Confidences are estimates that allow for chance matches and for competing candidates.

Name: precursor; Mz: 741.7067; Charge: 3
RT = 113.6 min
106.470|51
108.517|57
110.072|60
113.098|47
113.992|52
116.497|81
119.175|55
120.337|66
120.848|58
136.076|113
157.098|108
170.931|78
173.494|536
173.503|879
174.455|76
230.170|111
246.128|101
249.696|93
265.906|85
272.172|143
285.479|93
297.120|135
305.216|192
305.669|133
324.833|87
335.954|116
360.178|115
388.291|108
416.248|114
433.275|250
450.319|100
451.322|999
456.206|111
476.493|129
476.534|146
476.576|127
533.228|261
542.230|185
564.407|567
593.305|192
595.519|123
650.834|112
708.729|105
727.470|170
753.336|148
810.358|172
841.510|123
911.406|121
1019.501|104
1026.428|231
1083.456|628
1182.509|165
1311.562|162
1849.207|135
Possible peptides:
* (tmtpro)-QC(cam)C(cam)GTDGVEANYIK(tmtpro)	0.99
Modifications: a TMTpro tag on the N-terminus, carbamidomethylation on C2, carbamidomethylation on C3 and a TMTpro tag on K14; Chemical formula: C81[13C]14H153N21[15N]4O31S2; Calculated monoisotopic mass: 2222.0957 Da; Matched intensity: 44%; Cleavages seen: 12 of 13; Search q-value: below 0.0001
Fragment ions: 136.076 is imm. Y, 157.098 is GV internal, 305.216 is intact tag, 433.275 is b1, 451.322 is y1, 564.407 is y2, 593.305 is b2, 727.470 is y3, 753.336 is b3, 810.358 is b4, 841.510 is y4, 911.406 is b5, 1026.428 is b6, 1083.456 is b7, 1311.562 is b9

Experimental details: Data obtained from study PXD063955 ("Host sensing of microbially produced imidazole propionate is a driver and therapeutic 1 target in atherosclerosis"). Origin (species): Mus musculus. The protease used was trypsin. MS2 spectra: HCD, acquired on Orbitrap Fusion.